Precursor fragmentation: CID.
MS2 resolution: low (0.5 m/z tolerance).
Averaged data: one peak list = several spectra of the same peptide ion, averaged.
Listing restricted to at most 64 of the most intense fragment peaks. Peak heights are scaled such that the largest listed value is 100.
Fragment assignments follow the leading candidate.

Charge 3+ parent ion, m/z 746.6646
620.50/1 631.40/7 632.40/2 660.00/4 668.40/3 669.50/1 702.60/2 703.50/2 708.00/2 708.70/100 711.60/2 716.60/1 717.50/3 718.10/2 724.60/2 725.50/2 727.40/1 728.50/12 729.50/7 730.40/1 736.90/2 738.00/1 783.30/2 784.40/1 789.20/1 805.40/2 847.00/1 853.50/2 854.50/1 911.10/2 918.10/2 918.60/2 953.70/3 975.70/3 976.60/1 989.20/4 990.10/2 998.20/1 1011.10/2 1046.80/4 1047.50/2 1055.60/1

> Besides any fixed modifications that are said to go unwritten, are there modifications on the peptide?
No modification to report.

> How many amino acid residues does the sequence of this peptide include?
19 residues.

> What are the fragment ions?
mz,ion
708.70,y18³⁺
728.50,y12²⁺
660.00,b11²⁺
717.50,b12²⁺
668.40,b6
911.10,b15²⁺
783.30,b7
1011.10,b17²⁺
669.50,b6 iso1
784.40,b7 iso1

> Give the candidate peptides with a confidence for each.
DGPLREDSERYDEEEEAAK - confident, 99%